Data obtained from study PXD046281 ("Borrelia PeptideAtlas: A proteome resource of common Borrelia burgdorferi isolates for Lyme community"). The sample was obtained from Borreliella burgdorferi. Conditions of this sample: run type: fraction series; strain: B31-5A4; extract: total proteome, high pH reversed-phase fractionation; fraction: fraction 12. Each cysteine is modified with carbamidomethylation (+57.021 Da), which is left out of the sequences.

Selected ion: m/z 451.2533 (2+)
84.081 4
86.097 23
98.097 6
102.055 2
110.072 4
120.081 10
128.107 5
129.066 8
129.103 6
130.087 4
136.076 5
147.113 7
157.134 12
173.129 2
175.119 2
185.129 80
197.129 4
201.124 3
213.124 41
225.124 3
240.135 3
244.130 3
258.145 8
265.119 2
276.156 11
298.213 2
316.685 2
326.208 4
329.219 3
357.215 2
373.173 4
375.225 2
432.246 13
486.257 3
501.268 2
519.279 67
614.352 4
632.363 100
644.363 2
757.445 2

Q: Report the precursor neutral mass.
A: 900.492 Da = 2 × (m/z − 1.00728).

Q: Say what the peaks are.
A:
mz,ion
147.113,y1
276.156,y2
519.279,y4
632.363,y5
316.685,y5^2+
129.103,y1-18
130.087,y1-17
258.145,y2-18
373.173,y3-18
501.268,y4-18
614.352,y5-18
129.066,a1
244.130,internal-KN(deam)
357.215,internal-IKN(deam)
486.257,internal-IKN(deam)E
84.081,immonium K-17
86.097,immonium L/I
102.055,immonium E

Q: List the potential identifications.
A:
* (ac)-NLIKN(deam)EK - high, 99%

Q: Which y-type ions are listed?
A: y1, y2, y4 and y5.

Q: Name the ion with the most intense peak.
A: You are looking at y5 at m/z 632.363, which corresponds to the last 5 residues (IKNEK), charge 1+.

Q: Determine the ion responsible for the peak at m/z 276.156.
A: At m/z 276.156: y2, corresponding to the last 2 residues (EK), charge 1+.

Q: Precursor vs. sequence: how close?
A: Expected m/z 451.2531; deviation +0.4 ppm.